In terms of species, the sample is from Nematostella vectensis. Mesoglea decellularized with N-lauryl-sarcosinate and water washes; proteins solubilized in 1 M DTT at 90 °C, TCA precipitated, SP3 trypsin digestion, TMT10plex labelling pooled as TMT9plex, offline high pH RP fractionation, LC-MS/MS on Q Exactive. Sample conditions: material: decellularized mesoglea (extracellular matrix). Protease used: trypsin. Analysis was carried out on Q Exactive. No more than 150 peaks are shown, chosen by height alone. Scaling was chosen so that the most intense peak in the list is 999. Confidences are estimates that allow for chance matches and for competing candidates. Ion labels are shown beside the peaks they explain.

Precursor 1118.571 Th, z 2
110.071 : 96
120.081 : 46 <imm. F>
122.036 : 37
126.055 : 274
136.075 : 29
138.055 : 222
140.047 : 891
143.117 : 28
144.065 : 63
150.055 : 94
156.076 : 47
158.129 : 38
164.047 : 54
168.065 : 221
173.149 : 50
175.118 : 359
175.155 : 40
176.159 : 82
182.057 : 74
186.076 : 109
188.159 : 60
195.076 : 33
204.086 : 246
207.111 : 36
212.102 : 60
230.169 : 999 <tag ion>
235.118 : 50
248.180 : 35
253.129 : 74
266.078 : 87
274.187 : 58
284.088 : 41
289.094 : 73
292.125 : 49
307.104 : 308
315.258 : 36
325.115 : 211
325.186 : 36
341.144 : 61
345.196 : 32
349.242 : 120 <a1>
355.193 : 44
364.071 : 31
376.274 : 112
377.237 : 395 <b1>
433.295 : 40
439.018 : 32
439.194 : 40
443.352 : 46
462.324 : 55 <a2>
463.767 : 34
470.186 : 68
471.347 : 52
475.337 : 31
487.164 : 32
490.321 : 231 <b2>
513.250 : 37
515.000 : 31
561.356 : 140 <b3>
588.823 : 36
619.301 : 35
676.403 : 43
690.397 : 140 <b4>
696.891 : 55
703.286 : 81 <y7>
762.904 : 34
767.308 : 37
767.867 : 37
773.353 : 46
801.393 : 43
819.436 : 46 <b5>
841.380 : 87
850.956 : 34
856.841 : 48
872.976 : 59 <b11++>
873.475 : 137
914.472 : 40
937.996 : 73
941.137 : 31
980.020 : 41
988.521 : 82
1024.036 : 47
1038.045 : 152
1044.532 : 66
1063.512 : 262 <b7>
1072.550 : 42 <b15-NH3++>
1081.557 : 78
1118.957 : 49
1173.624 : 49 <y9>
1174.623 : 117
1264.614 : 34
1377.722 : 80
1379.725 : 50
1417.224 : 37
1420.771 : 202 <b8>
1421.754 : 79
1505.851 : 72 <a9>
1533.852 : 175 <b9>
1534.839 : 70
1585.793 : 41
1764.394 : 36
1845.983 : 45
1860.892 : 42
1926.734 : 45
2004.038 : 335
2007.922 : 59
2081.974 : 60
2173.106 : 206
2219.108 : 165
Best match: [TMT6plex]-FLAEEEDK[TMT6plex]LPNEEASG [high, 99%]
Modifications: a TMT 6/10/11-plex tag on the N-terminus and a TMT 6/10/11-plex tag on K8
Elemental formula: C92[13C]8H156N20[15N]2O35
Matched intensity: 28%
Bonds covered: 9 of 15
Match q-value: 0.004
Protein: Arginine kinase 1 (NEMVEDRAFT_v1g79604, A7RER2)
Residues: 381-396
Order taken from the database: E6-D7, P10-N11, E12-G16